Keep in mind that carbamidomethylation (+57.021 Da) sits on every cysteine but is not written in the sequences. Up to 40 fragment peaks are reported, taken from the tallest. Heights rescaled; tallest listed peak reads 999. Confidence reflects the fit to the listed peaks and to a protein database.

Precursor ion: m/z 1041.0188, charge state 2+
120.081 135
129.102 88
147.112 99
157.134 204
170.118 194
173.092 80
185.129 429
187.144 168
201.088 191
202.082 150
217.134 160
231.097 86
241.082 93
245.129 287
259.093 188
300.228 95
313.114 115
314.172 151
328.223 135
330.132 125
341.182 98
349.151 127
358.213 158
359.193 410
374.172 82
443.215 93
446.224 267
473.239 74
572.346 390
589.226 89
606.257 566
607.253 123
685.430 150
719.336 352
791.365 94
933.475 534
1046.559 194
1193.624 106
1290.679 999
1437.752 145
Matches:
1. IAEESNFPFIK[hydroxyisobutyryl]ICSPDK (0.90)
Modifications: hydroxyisobutyrylation on K11; Formula: C94H145N21O30S; Matched intensity: 91%; Bonds covered: 13 of 16; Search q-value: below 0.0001; Source protein: Vesicle-fusing ATPase (Nsf, P46460); Protein positions: 556-572; Species: Mus musculus; Residues whose order the peaks leave open: I1-A2, S5-N6, P15-D16
Explained peaks:
120.081 → immonium F
129.102 → y1-18
147.112 → y1
157.134 → a2
173.092 → AE-28 internal
185.129 → b2
201.088 → AE internal
202.082 → SN internal
217.134 → FP-28 internal
231.097 → EE-28 internal
241.082 → EE-18 internal
245.129 → FP internal
259.093 → EE internal
300.228 → IK[hydroxyisobutyryl]-28 internal
314.172 → b3
328.223 → IK[hydroxyisobutyryl] internal
330.132 → AEE internal
341.182 → y3-18
349.151 → SNF internal
358.213 → PFI internal
359.193 → y3
443.215 → b4
446.224 → y4
572.346 → PFIK[hydroxyisobutyryl] internal
589.226 → y5-17
606.257 → y5
685.430 → PFIK[hydroxyisobutyryl]I internal
719.336 → y6
791.365 → b7
933.475 → y7
1046.559 → y8
1193.624 → y9
1290.679 → y10
1437.752 → y11

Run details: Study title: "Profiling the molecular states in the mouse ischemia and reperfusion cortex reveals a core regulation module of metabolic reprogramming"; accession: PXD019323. The sample derives from Mus musculus. The protease used was trypsin. The instrument in this experiment was Q Exactive Plus; ions were fragmented by HCD.